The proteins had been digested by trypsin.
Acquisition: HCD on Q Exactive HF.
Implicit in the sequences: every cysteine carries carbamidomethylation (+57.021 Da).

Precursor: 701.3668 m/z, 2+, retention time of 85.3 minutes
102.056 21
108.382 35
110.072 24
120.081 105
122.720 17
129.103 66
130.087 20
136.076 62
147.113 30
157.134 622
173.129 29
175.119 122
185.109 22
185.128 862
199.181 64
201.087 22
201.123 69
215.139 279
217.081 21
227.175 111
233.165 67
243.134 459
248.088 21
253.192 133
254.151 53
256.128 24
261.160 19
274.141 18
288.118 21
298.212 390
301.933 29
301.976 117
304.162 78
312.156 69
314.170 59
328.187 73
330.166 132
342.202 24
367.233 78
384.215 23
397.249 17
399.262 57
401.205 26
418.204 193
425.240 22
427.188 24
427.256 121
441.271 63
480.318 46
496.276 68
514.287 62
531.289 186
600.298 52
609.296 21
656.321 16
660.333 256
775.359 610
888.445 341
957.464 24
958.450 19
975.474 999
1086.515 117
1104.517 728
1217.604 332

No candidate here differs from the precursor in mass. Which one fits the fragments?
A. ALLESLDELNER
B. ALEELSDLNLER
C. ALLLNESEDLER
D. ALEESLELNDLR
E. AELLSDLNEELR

A.

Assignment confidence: 99%
Matched peaks: 175.119 (y(1)), 304.162 (y(2)), 418.204 (y(3)), 531.289 (y(4)), 660.333 (y(5)), 775.359 (y(6)), 888.445 (y(7)), 975.474 (y(8)), 1104.517 (y(9)), 1217.604 (y(10)), 185.128 (b(2)), 298.212 (b(3)), 427.256 (b(4)), 514.287 (b(5)), 957.464 (y(8)-H2O), 958.450 (y(8)-NH3), 1086.515 (y(9)-H2O), 600.298 (y(10)-H2O++), 496.276 (b(5)-H2O), 157.134 (a(2)), 399.262 (a(4)), 173.129 (SL-CO internal), 199.181 (LL-CO internal), 201.123 (SL internal), 215.139 (LE-CO internal), 217.081 (ES internal), 227.175 (LL internal), 243.134 (LE internal), 312.156 (LES-H2O internal), 330.166 (LES internal), 102.056 (imm(E))